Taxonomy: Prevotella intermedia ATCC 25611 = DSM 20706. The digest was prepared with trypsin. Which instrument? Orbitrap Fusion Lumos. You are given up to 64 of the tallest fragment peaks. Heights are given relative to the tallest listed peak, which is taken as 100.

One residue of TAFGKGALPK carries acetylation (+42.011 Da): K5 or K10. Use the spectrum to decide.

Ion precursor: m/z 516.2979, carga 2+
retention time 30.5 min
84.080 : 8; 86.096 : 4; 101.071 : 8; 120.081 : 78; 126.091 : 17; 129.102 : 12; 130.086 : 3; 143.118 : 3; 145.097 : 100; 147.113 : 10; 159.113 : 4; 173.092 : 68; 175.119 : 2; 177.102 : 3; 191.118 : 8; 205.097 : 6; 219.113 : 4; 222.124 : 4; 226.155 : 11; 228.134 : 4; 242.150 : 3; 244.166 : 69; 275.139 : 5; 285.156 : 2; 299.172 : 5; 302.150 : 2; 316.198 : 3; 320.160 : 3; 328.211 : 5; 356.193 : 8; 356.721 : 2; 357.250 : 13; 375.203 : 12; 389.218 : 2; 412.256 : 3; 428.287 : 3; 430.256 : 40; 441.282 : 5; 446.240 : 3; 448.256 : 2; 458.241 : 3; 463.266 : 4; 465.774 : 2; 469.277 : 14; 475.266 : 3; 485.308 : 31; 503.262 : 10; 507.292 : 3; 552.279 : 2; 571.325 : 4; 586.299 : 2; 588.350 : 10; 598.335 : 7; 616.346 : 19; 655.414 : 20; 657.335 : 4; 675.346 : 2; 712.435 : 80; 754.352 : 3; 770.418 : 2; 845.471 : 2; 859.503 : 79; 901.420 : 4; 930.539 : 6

The ion evidence from y2 at 244.166, y3 at 357.250 and y5 at 485.308 matches a modified K5 and not a modification on K10. The modification is on K5: TAFGK[Acetyl]GALPK.

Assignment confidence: 90%
Peak labels:
mz,ion
145.097,a2
712.435,y7
859.503,y8
120.081,imm F
244.166,y2
173.092,b2
430.256,y8 2+
485.308,y5
655.414,y6
126.091,imm K(ac)-NH3
357.250,y3
375.203,internal-FGK[Acetyl]
129.102,y1-H2O
226.155,y2-H2O
147.113,y1
84.080,imm K-NH3
356.193,internal-GK[Acetyl]GA
191.118,internal-AF-CO
930.539,y9
205.097,internal-FG
328.211,y6 2+
299.172,internal-K[Acetyl]GA
86.096,imm L/I
228.134,internal-GK[Acetyl]
657.335,b7-H2O
219.113,internal-AF
320.160,b3
143.118,imm K(ac)
242.150,internal-GAL
446.240,internal-AFGK[Acetyl]
177.102,internal-FG-CO
507.292,precursor-H2O 2+
412.256,internal-K[Acetyl]GAL
428.287,y4
130.086,y1-NH3
285.156,internal-GK[Acetyl]G
302.150,b3-H2O
675.346,b7
356.721,y7 2+
586.299,b6-H2O
465.774,y9 2+
770.418,b8-H2O